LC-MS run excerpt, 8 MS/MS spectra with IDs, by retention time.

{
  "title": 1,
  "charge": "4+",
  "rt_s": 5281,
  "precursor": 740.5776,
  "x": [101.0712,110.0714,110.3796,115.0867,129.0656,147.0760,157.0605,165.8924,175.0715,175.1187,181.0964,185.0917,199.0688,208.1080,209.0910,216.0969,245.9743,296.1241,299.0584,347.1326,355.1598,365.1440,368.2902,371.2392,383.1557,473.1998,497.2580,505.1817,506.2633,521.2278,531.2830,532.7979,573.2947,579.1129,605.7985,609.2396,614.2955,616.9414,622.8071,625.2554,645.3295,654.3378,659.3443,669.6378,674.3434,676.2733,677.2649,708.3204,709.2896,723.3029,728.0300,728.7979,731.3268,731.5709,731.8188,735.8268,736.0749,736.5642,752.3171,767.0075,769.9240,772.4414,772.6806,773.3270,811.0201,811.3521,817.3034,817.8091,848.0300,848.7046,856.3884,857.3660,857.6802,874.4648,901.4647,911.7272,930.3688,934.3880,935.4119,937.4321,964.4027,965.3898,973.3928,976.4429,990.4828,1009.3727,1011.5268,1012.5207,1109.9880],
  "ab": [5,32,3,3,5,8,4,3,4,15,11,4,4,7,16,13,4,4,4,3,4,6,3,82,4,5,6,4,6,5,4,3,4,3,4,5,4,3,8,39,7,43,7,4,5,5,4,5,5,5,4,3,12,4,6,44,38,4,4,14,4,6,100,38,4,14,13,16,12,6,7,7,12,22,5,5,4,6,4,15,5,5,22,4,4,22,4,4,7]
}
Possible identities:
1. QPSSQDPPDASHC[Carbamidomethyl]EDPQAHTVTSDPVR picked at isotope +1 (highly likely, 90%)
Calculated mass: 2957.2846 Da; Backbone bonds with an ion: 14 of 26; Order taken from the database: Q1-P2, S3-Q5, P8-D9, A10-S11, C13-D15, P16-A18, T20-V21, S23-D24, P25-V26
Annotation: {"101.07": "a1", "110.07": "immonium H", "147.08": "internal SS-CO", "157.06": "internal SS-H2O", "175.07": "internal SS", "175.12": "y1", "185.09": "internal PS", "208.11": "b2-H2O", "209.09": "b2-NH3", "216.10": "internal SQ", "296.12": "b3-NH3", "371.24": "y3", "383.16": "b4-NH3", "497.26": "y9-H2O^2", "506.26": "y9^2", "573.29": "y5", "616.94": "y16^3", "625.26": "b6-H2O", "645.33": "y12-H2O^2", "654.34": "y12^2", "669.64": "y18^3", "674.34": "y6", "723.30": "b7-NH3", "735.83": "prec-H2O^4", "736.07": "prec-NH3^4", "772.68": "y21^3", "811.02": "y22^3", "811.35": "y22^3 13C", "817.30": "b15-H2O^2", "817.81": "b15-NH3^2", "856.39": "y15^2", "874.46": "y8", "911.73": "y25^3", "930.37": "b17-NH3^2", "934.39": "b9-H2O", "965.39": "b18-H2O^2", "1011.53": "y9", "1109.99": "y20^2"}

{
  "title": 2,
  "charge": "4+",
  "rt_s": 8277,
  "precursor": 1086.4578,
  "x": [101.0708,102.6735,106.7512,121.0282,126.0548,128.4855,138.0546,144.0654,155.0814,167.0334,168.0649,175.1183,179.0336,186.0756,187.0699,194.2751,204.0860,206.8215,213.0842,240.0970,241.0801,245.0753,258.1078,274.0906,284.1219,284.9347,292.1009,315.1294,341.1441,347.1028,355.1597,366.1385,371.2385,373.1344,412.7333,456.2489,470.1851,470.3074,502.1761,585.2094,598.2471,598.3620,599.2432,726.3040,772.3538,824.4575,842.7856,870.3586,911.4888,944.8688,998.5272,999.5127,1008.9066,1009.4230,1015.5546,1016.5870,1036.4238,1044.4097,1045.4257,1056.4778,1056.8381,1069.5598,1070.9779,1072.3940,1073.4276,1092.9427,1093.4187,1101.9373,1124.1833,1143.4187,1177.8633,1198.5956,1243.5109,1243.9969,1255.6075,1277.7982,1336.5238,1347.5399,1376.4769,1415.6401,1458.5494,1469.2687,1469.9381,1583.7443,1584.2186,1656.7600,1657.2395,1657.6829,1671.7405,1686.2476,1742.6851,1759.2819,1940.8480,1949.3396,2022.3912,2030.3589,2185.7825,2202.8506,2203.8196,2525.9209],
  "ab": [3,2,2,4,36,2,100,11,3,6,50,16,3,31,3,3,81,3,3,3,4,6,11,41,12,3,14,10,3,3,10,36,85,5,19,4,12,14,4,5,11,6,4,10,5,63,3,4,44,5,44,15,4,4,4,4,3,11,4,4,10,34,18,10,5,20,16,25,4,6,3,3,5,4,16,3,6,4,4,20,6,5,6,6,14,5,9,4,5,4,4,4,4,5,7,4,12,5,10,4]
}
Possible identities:
1. QEDEQDTDYDHVADGGLQADPGEGEQQC[Carbamidomethyl]GEASSPEQVPVR (almost certain, 99%)
Calculated mass: 4341.8112 Da; Backbone bonds with an ion: 22 of 39; Order taken from the database: Q1-E2, Q5-H11, V12-L17, P21-E23, G24-E25, P34-E35, P38-V39
Annotation: {"101.07": "a1", "155.08": "internal PG", "175.12": "y1", "187.07": "internal AD", "213.08": "internal DP", "240.10": "b2-H2O", "241.08": "b2-NH3", "245.08": "internal ED", "258.11": "b2", "284.12": "internal ADP", "315.13": "internal QAD", "341.14": "internal ADPG", "347.10": "internal C[Carbamidomethyl]GE", "355.16": "internal PEQ", "371.24": "y3", "373.13": "b3", "412.73": "y7^2", "456.25": "y8^2", "470.19": "internal PGEGE", "470.31": "y4", "502.18": "b4", "598.25": "internal PGEGEQ", "598.36": "y5", "772.35": "y14^2", "824.46": "y7", "911.49": "y8", "944.87": "b17^2", "998.53": "y9", "1008.91": "b18^2", "1044.41": "b19^2", "1069.56": "y10", "1070.98": "y20^2", "1092.94": "b20-H2O^2", "1093.42": "b20-NH3^2", "1101.94": "b20^2", "1198.60": "y11", "1243.51": "b23^2", "1255.61": "y12", "1336.52": "b25^2", "1376.48": "b11", "1415.64": "y13", "2202.85": "b20"}

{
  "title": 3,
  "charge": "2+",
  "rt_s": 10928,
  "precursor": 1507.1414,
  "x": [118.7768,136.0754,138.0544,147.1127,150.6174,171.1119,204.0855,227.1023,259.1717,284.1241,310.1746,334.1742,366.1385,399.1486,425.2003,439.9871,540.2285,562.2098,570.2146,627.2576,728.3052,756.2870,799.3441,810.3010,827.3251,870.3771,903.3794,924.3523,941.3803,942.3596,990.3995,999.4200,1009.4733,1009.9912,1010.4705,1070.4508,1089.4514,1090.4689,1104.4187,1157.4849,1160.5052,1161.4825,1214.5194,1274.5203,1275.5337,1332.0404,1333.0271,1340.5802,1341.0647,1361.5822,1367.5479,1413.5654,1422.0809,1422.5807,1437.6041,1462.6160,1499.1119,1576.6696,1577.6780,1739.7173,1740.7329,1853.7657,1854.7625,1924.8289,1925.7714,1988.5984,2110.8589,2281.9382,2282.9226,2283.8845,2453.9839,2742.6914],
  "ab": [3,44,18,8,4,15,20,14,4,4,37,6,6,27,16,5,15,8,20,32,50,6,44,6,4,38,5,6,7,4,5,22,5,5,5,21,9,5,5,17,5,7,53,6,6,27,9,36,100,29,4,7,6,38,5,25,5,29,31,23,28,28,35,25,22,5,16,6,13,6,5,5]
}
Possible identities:
1. AVYPEGDGNWANYNTFGSAEAATSDDYK (almost certain, 99%)
Calculated mass: 3012.2686 Da; Backbone bonds with an ion: 23 of 27; Order taken from the database: A1-V2, P4-E5, G6-D7, G8-N9
Annotation: {"136.08": "immonium Y", "147.11": "y1", "171.11": "b2", "227.10": "internal PE", "284.12": "internal PEG", "310.17": "y2", "334.17": "b3", "399.15": "internal PEGD", "425.20": "y3", "540.23": "y4", "570.21": "internal PEGDGN", "627.26": "y5", "728.31": "y6", "799.34": "y7", "870.38": "y8", "903.38": "b9", "999.42": "y9", "1070.45": "y10", "1089.45": "b10", "1157.48": "y11", "1160.51": "b11", "1214.52": "y12", "1274.52": "b12", "1275.53": "b12 13C", "1332.04": "y25-NH3^2", "1361.58": "y13", "1413.57": "y26-NH3^2", "1422.08": "y26^2", "1437.60": "b13", "1462.62": "y14", "1576.67": "y15", "1577.68": "y15 13C", "1739.72": "y16", "1740.73": "y16 13C", "1853.77": "y17", "1854.76": "y17 13C", "1924.83": "y18", "1925.77": "b18-H2O", "2110.86": "y19", "2281.94": "y21", "2282.92": "y21 13C", "2453.98": "y23"}

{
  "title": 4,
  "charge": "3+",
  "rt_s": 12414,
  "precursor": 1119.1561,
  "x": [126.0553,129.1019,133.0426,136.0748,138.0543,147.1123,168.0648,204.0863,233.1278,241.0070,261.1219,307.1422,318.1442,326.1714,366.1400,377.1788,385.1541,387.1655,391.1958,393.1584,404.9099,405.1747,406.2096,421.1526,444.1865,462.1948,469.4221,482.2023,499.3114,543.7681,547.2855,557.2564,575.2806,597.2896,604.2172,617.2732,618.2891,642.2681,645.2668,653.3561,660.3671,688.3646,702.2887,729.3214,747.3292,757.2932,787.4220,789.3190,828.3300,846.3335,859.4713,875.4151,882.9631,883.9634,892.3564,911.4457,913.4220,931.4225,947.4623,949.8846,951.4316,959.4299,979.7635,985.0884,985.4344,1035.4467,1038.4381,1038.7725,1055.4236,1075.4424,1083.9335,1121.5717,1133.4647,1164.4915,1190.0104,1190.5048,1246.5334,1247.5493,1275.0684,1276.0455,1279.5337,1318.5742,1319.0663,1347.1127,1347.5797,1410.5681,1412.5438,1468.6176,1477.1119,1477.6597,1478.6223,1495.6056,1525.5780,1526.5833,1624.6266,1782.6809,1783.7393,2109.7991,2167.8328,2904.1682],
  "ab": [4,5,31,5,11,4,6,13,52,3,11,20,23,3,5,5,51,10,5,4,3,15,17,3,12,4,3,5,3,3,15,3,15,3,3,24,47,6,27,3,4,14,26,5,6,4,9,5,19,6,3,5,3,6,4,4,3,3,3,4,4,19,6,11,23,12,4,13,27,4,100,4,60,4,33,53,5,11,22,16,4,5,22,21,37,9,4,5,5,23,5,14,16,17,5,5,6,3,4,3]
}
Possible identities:
1. Q[Deamidated]IC[Carbamidomethyl]PYGSGIIVGPDDSAVDMDEC[Carbamidomethyl]KEPDVC[Carbamidomethyl]K (almost certain, 98%)
Calculated mass: 3354.4400 Da; Backbone bonds with an ion: 21 of 29; Order taken from the database: Q1-I2, C3-Y5, P13-V18
Annotation: {"129.10": "y1-H2O", "133.04": "immonium C(cam)", "136.07": "immonium Y", "147.11": "y1", "261.12": "y4^2", "307.14": "y2", "318.14": "internal PYG", "385.15": "b3-H2O", "405.17": "internal PYGS", "406.21": "y3", "421.15": "internal C[Carbamidomethyl]PY", "462.19": "internal PYGSG", "482.20": "b4-H2O", "575.28": "internal PYGSGI", "618.29": "y5", "645.27": "b5-H2O", "702.29": "b6-H2O", "729.32": "y6-H2O", "747.33": "y6", "789.32": "b7-H2O", "846.33": "b8-H2O", "875.42": "y7", "959.43": "b9-H2O", "1035.45": "y8", "1038.44": "y28^3", "1038.77": "y28^3 13C", "1055.42": "y18^2", "1083.93": "y19^2", "1133.46": "y20^2", "1164.49": "y9", "1190.01": "y21^2", "1190.50": "y21^2 13C", "1246.53": "y22^2", "1275.07": "y23^2", "1279.53": "y10", "1318.57": "y24^2", "1347.11": "y25^2", "1410.57": "y11", "1468.62": "y27-NH3^2", "1525.58": "y12", "1526.58": "y12 13C", "2109.80": "y18"}

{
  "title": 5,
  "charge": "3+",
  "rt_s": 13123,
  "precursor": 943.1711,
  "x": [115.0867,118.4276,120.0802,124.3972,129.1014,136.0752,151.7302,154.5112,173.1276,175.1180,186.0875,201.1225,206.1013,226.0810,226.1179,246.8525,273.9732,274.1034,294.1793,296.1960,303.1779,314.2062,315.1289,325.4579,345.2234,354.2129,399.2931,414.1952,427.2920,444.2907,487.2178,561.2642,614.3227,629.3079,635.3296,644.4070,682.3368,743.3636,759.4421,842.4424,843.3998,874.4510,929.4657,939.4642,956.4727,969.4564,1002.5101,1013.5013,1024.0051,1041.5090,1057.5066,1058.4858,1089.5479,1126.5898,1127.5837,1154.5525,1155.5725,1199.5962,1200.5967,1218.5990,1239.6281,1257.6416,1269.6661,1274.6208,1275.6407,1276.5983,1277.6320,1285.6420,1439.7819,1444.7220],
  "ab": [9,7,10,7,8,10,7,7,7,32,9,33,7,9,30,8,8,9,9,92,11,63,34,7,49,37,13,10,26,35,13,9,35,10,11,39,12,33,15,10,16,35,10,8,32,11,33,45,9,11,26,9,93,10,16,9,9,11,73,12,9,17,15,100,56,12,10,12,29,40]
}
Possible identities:
1. ISILPQKPYNDIGIGQSQDDSIVGLR picked at isotope +1 (highly likely, 90%)
Calculated mass: 2825.4923 Da; Backbone bonds with an ion: 16 of 25; Order taken from the database: I1-S2, P5-K7, P8-D11, G15-Q16, S21-I22, G24-L25
Annotation: {"136.08": "immonium Y", "173.13": "a2", "175.12": "y1", "186.09": "internal GQ", "201.12": "b2", "226.12": "internal PQ", "296.20": "b3-H2O", "314.21": "b3", "345.22": "y3", "354.21": "internal PQK", "399.29": "a4", "427.29": "b4", "444.29": "y4", "614.32": "internal PQKPY", "629.31": "y12-NH3^2", "644.41": "y6", "759.44": "y7", "874.45": "y8", "1002.51": "y9", "1024.01": "y19^2", "1089.55": "y10", "1199.60": "y11-H2O", "1200.60": "y22^2", "1269.67": "b11", "1274.62": "y12", "1439.78": "b13", "1444.72": "y14"}

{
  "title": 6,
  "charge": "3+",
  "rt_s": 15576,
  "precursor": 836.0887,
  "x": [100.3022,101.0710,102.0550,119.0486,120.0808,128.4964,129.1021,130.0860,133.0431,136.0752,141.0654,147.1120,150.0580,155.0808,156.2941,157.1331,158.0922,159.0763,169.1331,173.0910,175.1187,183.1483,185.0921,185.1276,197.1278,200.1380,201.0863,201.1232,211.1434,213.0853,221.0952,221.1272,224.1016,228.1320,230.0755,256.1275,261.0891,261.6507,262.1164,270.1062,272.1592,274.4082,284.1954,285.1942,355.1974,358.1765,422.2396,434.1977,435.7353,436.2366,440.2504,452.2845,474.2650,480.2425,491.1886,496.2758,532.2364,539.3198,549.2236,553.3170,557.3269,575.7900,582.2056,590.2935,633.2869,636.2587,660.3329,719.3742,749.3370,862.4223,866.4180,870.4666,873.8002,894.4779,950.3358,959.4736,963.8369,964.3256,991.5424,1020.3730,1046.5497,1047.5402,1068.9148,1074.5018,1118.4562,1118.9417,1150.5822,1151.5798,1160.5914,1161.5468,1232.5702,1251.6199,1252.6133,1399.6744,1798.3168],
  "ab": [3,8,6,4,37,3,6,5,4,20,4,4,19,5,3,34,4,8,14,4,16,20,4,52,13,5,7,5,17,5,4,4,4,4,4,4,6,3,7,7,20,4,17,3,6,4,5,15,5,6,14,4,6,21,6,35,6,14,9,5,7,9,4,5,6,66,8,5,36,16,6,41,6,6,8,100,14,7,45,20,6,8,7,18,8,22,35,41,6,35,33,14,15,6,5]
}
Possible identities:
1. ALVSSVIDNFNIASDPLISDSGDR picked at isotope +1 (highly likely, 90%)
Calculated mass: 2504.2395 Da; Backbone bonds with an ion: 14 of 23; Order taken from the database: A1-L2, S4-V6, I7-F10, A13-S14, S21-D23
Annotation: {"120.08": "immonium F", "141.07": "internal AS-H2O", "157.13": "a2", "158.09": "y1-NH3", "159.08": "internal AS", "175.12": "y1", "183.15": "internal PL-CO", "185.09": "internal DP-CO", "185.13": "b2", "200.14": "internal NI-CO", "201.12": "internal IS", "211.14": "internal PL", "213.09": "internal DP", "228.13": "internal NI", "230.08": "internal DN", "262.12": "internal NF", "272.16": "internal IAS", "284.20": "b3", "434.20": "y4", "440.25": "b5-H2O", "480.24": "y9^2", "491.19": "internal DNFN", "539.32": "b6-H2O", "549.22": "y5", "557.33": "b6", "636.26": "y6", "749.34": "y7", "862.42": "y8", "959.47": "y9", "1046.55": "b10", "1074.50": "y10", "1160.59": "b11", "1232.57": "y12"}

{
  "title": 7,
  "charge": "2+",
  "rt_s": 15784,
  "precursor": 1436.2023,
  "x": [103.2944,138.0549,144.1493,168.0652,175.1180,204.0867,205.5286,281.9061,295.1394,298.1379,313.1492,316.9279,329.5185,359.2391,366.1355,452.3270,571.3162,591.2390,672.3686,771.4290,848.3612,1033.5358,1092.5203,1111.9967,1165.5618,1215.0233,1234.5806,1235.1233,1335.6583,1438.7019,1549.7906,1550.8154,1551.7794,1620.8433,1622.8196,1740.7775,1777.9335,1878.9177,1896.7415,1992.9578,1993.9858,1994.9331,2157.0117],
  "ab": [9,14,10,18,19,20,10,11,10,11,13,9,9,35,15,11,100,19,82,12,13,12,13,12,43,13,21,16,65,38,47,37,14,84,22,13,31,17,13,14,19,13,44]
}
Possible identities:
1. DLSSPSQYDTGVALTGLSC[Carbamidomethyl]FVTPDLAR picked at isotope +1 (highly likely, 90%)
Calculated mass: 2869.3804 Da; Backbone bonds with an ion: 11 of 26; Order taken from the database: D1-S4, P5-Y8, D9-V12, L14-T15, G16-L17, S18-F20, P23-D24, L25-A26
Annotation: {"175.12": "y1", "295.14": "internal PSQ-H2O", "298.14": "b3-H2O", "313.15": "internal PSQ", "359.24": "y3", "571.32": "y5", "591.24": "internal PSQYD", "672.37": "y6", "771.43": "y7", "1165.56": "y10", "1234.58": "y23^2", "1335.66": "y12", "1549.79": "y14", "1620.84": "y15", "1992.96": "y19"}

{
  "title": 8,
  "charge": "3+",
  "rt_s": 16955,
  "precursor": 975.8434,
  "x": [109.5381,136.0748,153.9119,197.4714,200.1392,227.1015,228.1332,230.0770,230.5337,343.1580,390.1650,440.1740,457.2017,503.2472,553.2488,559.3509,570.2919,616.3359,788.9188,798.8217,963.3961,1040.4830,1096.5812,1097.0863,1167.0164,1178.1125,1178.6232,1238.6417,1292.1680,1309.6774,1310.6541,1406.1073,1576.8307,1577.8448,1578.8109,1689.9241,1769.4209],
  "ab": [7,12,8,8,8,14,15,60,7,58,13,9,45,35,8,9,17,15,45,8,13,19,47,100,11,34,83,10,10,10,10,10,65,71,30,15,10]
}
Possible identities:
1. NDINIYPEYILPGIAHLAQDDATIVR picked at isotope +1 (highly likely, 90%)
Calculated mass: 2923.5080 Da; Backbone bonds with an ion: 10 of 25; Order taken from the database: N1-D2, P7-I10, P12-I14, H16-D21, A22-R26
Annotation: {"136.07": "immonium Y", "200.14": "internal IN-CO", "227.10": "internal PE", "228.13": "internal IN", "230.08": "b2", "343.16": "b3", "390.17": "internal YPE", "440.17": "b4-NH3", "457.20": "b4", "503.25": "internal IYPE", "559.35": "y5", "570.29": "b5", "788.92": "y15^2", "1096.58": "y20^2", "1097.09": "y20^2 13C", "1178.11": "y21^2", "1178.62": "y21^2 13C", "1238.64": "y11", "1309.68": "y12", "1576.83": "y15", "1577.84": "y15 13C", "1689.92": "y16"}

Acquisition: The sample analysed here came from Homo sapiens. The sample: fraction: 03. Cleaved with trypsin. Which fragmentation method? HCD.